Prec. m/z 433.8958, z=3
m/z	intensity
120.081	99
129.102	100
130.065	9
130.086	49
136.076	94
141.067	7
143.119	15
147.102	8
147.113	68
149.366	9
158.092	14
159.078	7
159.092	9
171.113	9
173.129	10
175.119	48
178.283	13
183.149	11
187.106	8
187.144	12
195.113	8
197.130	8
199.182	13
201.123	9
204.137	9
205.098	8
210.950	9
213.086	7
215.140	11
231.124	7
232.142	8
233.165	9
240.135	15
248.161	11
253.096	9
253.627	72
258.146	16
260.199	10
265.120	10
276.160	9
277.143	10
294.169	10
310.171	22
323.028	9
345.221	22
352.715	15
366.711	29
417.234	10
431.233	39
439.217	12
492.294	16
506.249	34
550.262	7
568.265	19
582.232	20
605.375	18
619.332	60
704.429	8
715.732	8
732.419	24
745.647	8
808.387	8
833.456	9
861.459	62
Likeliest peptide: unassigned
Precursor neutral mass: 1298.666 Da

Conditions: Sample details: organism: Pseudodiploria clivosa; material: coral nubbin (tissue with skeleton). Peptides were generated by digestion with trypsin. Spectrometer: Orbitrap Fusion Lumos.